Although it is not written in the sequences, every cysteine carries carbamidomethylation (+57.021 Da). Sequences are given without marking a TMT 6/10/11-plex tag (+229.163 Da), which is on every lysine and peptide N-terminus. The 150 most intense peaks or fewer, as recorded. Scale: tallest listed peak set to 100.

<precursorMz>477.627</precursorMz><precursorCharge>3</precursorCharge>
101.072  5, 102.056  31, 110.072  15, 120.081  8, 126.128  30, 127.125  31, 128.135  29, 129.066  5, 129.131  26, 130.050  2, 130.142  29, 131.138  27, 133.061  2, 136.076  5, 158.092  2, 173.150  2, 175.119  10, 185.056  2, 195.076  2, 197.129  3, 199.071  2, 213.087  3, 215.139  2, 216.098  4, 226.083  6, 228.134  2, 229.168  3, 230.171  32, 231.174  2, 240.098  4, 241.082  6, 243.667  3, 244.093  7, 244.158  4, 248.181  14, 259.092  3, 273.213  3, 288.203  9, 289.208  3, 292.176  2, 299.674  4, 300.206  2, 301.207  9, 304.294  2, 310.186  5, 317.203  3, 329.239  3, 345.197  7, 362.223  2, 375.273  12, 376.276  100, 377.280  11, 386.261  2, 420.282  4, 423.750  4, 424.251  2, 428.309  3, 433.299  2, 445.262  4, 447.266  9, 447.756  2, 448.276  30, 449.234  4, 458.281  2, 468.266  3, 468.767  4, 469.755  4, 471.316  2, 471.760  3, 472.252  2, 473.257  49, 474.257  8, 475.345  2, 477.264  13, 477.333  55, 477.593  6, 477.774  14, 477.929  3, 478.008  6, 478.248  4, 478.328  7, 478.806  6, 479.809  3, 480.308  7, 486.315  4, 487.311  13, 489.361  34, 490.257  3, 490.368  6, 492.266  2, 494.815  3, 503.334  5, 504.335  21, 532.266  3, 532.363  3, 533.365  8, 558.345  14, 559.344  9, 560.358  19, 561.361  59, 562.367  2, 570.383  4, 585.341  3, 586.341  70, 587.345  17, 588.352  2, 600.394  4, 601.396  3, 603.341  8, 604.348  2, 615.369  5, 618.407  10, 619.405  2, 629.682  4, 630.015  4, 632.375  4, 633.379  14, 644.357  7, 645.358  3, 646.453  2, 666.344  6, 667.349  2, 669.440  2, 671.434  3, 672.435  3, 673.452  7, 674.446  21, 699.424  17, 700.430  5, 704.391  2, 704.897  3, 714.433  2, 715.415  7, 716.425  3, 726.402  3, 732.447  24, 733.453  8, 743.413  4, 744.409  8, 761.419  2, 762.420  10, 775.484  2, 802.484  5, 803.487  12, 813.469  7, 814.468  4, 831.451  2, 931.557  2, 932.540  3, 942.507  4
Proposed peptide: DQLINELK [0.99]
Modifications: only the fixed ones
Theoretical neutral mass: 1429.8546 Da
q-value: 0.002
Source protein: Golgin A3 (Golga3, D3ZLD5)
Residues: 859-866
Observed mass: 1429.859 Da
Order not fixed by the main ion series: none
Assigned peaks: 101.072 is Imm-Q, 102.056 is Imm-E, 126.128 is tag reporter, 127.125 is tag reporter, 128.135 is tag reporter, 129.131 is tag reporter, 130.142 is tag reporter, 131.138 is tag reporter, 230.171 is cleaved tag, 231.174 is cleaved tag 13C, 317.203 is a1, 345.197 is b1, 376.276 is y1, 377.280 is y1 13C, 445.262 is a2, 473.257 is b2, 474.257 is b2 13C, 489.361 is y2, 490.368 is y2 13C, 558.345 is a3, 559.344 is a3 13C, 586.341 is b3, 587.345 is b3 13C, 588.352 is b3 13C2, 600.394 is y3-H2O, 601.396 is y3-H2O 13C, 618.407 is y3, 619.405 is y3 13C, 671.434 is a4, 699.424 is b4, 700.430 is b4 13C, 714.433 is y4-H2O, 715.415 is y4-NH3, 716.425 is y4-NH3 13C, 732.447 is y4, 733.453 is y4 13C, 813.469 is b5, 814.468 is b5 13C, 942.507 is b6

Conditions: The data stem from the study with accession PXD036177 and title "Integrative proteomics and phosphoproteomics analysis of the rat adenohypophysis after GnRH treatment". Sample from Rattus norvegicus. The protein sample was treated with trypsin for digestion. MS2 spectra: HCD, acquired on Q Exactive HF.